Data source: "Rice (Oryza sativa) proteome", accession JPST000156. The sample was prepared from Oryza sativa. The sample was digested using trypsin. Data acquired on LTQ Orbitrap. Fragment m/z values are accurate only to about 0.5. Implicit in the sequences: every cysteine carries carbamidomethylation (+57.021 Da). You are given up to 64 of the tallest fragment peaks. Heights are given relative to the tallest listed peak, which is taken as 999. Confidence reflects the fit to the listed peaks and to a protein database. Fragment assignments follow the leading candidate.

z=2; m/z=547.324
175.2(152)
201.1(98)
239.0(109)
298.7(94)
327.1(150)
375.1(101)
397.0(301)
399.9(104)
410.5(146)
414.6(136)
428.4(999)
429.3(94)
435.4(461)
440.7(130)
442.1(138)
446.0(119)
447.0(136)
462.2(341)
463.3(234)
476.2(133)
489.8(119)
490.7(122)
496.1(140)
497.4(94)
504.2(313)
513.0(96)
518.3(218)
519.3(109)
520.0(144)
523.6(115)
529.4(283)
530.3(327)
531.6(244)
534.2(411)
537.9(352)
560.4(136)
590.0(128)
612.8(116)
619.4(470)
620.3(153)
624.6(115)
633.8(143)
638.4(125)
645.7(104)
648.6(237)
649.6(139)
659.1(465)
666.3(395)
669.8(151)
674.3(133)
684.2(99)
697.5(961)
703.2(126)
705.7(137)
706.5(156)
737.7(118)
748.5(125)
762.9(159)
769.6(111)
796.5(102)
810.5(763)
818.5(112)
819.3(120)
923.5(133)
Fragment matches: 175.2 (y1), 435.4 (y3), 462.2 (y7++), 534.2 (y4), 537.9 (p-H2O++), 560.4 (b5), 697.5 (y5), 810.5 (y6), 923.5 (y7)
Best match: AVIIYVPYR
Estimated probability: 99%
Could also be: none in contention
Modified residues: none | Molecular formula: C54H84N12O12 | Theoretical neutral mass: 1092.6332 Da | Backbone bonds with an ion: 6 of 8 | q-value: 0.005 | Neutral mass: 1092.633 Da